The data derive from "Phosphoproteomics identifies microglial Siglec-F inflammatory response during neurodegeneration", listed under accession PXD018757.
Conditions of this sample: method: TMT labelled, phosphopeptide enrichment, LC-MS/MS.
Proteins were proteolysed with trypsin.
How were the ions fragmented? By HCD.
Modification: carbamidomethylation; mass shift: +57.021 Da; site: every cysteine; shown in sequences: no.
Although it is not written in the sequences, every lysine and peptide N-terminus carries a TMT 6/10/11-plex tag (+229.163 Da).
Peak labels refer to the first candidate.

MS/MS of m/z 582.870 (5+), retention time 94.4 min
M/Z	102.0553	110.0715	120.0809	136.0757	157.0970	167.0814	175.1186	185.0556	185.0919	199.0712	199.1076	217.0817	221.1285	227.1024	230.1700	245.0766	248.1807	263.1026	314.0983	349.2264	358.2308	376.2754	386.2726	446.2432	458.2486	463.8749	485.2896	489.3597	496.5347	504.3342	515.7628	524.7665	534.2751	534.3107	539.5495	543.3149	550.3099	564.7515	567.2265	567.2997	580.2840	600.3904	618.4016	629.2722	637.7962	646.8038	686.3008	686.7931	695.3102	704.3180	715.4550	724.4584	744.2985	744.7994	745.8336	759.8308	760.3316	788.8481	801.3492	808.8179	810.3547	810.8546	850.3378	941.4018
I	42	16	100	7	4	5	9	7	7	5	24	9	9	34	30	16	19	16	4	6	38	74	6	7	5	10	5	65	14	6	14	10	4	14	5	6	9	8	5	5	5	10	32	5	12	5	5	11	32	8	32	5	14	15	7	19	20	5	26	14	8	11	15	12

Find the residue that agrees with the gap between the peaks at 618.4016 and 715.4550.
Delta = 97.0534; match: proline (P) (residue mass 97.0528).

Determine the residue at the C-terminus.
Lysine (K).

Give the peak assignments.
{"Imm-E": 102.06, "Imm-H": 110.07, "Imm-F": 120.08, "int(SP-CO)": 157.10, "int(SP-H2O)": 167.08, "int(SP)": 185.09, "int(ES-H2O)": 199.07, "int(PE-CO)": 199.11, "int(ES)": 217.08, "int(PE)": 227.10, "cleaved tag": 230.17, "int(DE)": 245.08, "int(FD)": 263.10, "y4-H2O++": 349.23, "y4++": 358.23, "y1": 376.28, "b1": 386.27, "b5-H3PO4++": 458.25, "y2": 489.36, "b9+++": 496.53, "b6-H3PO4++": 515.76, "b10+++": 539.55, "b6++": 564.75, "b7-H3PO4++": 580.28, "y3-H2O": 600.39, "y3": 618.40, "b7++": 629.27, "b8-H3PO4++": 637.80, "b9-H3PO4++": 695.31, "y4": 715.46, "b9++": 744.30, "b9++ iso1": 744.80, "b10-H3PO4++": 759.83, "b10-H3PO4++ iso1": 760.33, "b10++": 808.82, "b11-H3PO4++": 810.35, "b11-H3PO4++ iso1": 810.85, "b11-H2O++": 850.34, "b13-H3PO4++": 941.40}

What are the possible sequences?
RHS[Phospho]WHDEDDETFDESPELK (confidence 99%)

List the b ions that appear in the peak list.
b1, b6, b7, b9 and b10.

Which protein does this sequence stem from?
Protein piccolo (Pclo, Q9QYX7), residues 1561 to 1579.

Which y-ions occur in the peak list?
y1, y2, y3 and y4.